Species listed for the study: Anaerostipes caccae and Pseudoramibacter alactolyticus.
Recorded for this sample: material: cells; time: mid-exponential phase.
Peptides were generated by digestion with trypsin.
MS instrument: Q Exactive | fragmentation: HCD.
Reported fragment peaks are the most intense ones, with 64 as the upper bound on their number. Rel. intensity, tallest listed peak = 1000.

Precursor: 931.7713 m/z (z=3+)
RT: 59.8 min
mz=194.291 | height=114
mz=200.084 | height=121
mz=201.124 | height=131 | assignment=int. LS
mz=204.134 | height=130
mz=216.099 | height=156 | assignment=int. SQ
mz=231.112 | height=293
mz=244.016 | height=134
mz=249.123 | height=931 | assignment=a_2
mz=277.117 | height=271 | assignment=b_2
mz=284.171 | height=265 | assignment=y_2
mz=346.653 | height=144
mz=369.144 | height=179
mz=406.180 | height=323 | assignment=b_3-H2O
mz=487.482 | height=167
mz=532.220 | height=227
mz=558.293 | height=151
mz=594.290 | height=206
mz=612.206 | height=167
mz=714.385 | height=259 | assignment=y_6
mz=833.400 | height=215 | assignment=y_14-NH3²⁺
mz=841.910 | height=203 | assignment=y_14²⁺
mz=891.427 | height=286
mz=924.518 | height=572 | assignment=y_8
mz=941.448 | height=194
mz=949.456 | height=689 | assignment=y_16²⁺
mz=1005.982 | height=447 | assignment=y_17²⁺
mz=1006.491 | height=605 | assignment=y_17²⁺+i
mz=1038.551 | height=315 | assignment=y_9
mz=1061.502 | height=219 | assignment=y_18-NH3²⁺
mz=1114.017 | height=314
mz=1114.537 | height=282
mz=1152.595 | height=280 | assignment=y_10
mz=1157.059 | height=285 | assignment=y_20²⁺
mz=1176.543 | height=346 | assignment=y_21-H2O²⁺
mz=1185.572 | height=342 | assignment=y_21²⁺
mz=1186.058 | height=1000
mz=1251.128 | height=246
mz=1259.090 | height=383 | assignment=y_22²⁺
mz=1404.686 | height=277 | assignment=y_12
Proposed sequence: EFFGSSQLSQFMDHNNPLSELTHK
Conf.: very high, 99%
Formula: C123H181N33O40S | Calculated mass: 2792.2864 Da | Mass error: +2.0 ppm | Intensity explained: 63% | Cleavages seen: 12 of 23 | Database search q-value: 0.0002 | Residues the ladder does not order: E1-F2, S5-Q7, S9-Q10, F11-M12, D13-H14, P17-L18, S19-T22, H23-K24